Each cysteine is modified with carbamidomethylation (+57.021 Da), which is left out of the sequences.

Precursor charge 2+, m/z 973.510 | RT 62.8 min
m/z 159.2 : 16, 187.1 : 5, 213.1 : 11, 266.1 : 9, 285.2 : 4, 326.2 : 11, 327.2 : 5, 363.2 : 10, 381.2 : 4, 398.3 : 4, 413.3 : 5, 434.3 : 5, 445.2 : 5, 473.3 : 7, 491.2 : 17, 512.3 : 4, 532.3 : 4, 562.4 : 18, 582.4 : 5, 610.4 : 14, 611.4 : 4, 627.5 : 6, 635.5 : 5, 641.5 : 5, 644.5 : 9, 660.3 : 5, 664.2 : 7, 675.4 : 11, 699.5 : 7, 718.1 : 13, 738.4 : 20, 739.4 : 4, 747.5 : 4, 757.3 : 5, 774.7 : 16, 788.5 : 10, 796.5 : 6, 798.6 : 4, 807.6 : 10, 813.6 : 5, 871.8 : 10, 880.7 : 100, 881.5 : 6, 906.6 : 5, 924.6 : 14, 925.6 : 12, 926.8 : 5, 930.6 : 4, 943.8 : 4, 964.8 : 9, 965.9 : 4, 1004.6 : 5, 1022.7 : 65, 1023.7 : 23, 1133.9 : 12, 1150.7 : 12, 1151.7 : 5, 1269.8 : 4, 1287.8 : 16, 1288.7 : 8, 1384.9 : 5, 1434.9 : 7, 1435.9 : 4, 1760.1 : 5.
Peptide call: SVPDLFHQPHLLAGASEK (confident)
PTMs: none
Chemical formula: C88H136N24O26
Intensity explained: 72%
Species: Toxoplasma gondii
Precursor neutral mass: 1945.005 Da
Residues the ladder does not order: S1-V2, P3-D4, S16-K18
Fragment matches:
mz,ion
159.2,a2
187.1,b2
266.1,b3-H2O
363.2,y3
381.2,b4-H2O
434.3,y4
473.3,y5-H2O
491.2,y5
512.3,b5
562.4,y6
635.5,y12-H2O^2
641.5,b6-H2O
644.5,y12^2
675.4,y7
718.1,y13^2
774.7,y14^2
788.5,y8
796.5,b7
871.8,y16-H2O^2
880.7,y16^2
906.6,b8-H2O
924.6,b8
925.6,y9
926.8,y9 isotope
964.8,parent-H2O^2
1022.7,y10
1023.7,y10 isotope
1150.7,y11
1151.7,y11 isotope
1269.8,y12-H2O
1287.8,y12
1288.7,y12 isotope
1384.9,b12
1434.9,y13
1435.9,y13 isotope
1760.1,y16

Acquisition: The sample originates from Toxoplasma gondii. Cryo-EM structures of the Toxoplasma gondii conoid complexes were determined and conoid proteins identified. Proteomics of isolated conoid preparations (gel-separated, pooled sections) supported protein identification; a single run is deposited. The peptides come from proteins digested with trypsin. Which instrument? Orbitrap Eclipse. Fragment tolerance: 0.5 m/z.